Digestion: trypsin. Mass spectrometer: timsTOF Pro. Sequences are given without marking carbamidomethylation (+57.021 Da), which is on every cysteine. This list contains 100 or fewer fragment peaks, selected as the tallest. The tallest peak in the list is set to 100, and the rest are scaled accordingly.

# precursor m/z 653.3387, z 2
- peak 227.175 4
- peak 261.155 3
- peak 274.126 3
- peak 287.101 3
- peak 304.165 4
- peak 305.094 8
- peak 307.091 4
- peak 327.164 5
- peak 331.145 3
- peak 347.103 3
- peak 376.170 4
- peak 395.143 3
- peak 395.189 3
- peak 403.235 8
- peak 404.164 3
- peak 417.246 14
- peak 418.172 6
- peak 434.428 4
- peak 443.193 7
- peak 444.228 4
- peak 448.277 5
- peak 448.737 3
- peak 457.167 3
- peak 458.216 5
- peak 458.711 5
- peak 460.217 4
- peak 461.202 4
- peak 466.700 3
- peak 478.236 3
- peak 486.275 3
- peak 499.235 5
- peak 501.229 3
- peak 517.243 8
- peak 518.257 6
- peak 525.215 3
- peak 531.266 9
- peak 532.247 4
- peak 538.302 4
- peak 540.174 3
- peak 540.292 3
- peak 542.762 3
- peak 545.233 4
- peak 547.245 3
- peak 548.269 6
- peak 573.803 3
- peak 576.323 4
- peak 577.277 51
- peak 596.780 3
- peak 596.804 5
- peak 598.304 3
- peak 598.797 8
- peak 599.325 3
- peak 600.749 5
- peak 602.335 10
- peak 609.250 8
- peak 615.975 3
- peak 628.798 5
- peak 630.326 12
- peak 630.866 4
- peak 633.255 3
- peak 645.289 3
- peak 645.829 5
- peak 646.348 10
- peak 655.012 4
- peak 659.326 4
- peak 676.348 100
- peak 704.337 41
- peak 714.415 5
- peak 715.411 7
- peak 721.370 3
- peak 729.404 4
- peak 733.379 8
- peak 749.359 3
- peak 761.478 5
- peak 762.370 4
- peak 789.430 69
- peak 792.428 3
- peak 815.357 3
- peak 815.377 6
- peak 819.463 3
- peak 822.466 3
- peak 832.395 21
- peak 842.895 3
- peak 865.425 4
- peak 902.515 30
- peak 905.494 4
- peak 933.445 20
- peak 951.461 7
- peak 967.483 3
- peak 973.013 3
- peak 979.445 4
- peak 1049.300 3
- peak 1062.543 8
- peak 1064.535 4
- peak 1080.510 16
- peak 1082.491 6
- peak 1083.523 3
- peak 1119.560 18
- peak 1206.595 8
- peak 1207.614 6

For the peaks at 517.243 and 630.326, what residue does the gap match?
Delta = 113.083; match: leucine or isoleucine (L/I) (residue mass 113.084).

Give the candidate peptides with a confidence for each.
VSGCLIVCIER - secure

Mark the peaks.
676.348: y5, 789.430: y6, 577.277: y4, 902.515: y7, 1119.560: y9, 417.246: y3, 630.326: b6, 602.335: a6, 517.243: b5, 305.094: SGC internal, 1206.595: y10, 1062.543: y8, 499.235: b5-H2O, 227.175: LI internal, 444.228: GCLI internal, 729.404: b7, 304.165: y2, 659.326: y5-NH3, 486.275: CLIV internal, 331.145: GCL internal, 404.164: b4

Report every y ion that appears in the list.
y2, y3, y4, y5, y6, y7, y8, y9 and y10.

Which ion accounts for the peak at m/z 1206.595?
The peak at m/z 1206.595 is the ion y10, which here means the last 10 residues (SGCLIVCIER), charge 1+.

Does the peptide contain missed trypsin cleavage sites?
Zero missed sites.